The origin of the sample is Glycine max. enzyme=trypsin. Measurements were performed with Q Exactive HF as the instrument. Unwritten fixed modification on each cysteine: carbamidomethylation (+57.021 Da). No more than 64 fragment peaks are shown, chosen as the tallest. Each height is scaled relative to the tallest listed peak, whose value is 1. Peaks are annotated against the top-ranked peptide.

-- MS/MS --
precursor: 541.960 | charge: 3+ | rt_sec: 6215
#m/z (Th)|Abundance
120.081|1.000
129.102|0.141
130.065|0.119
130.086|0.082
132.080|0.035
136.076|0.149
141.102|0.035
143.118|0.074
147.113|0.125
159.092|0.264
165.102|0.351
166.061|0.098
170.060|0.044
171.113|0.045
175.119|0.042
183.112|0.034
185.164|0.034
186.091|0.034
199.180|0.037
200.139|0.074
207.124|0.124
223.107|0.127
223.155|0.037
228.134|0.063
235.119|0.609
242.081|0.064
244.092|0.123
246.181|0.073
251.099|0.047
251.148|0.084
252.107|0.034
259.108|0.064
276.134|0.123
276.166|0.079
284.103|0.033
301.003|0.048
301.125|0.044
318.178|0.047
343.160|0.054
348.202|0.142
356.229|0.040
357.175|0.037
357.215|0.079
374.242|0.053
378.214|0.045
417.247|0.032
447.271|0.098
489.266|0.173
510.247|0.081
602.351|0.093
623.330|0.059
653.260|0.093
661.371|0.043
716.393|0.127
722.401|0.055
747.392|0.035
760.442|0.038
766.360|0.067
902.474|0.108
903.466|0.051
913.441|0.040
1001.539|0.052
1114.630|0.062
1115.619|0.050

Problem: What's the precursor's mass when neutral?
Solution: 1622.858 Da, i.e. (m/z − 1.00728) × 3.

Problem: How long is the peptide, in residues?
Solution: Residues: 13.

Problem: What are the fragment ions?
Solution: 147.113 [y1], 246.181 [y2], 374.242 [y3], 489.266 [y4], 602.351 [y5], 716.393 [y6], 902.474 [y7], 1001.539 [y8], 1114.630 [y9], 276.134 [b2], 510.247 [b4], 623.330 [b5], 722.401 [b6], 129.102 [y1-H2O], 130.086 [y1-NH3], 356.229 [y3-H2O], 357.215 [y3-NH3], 259.108 [b2-NH3], 200.139 [internal NI-CO], 207.124 [internal PH-CO], 223.155 [internal HL-CO], 228.134 [internal NI], 235.119 [internal PH], 244.092 [internal DQ], 251.148 [internal HL], 343.160 [internal NID], 348.202 [internal PHL], 357.175 [internal IDQ], 447.271 [internal PHLV], 747.392 [internal PHLVWN], 120.081 [F immonium], 159.092 [W immonium]

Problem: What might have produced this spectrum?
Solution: FQPHLVWNIDQVK, secure

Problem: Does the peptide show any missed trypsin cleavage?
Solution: Zero missed sites.

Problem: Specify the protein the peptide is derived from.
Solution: Sulfurtransferase (LOC100796802, I1MJB3), residues 252 to 264; the same sequence is also encoded elsewhere (other genes: 2).

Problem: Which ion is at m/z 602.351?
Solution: mz=602.351; ion=y5; description=the last 5 residues (IDQVK), charge 1+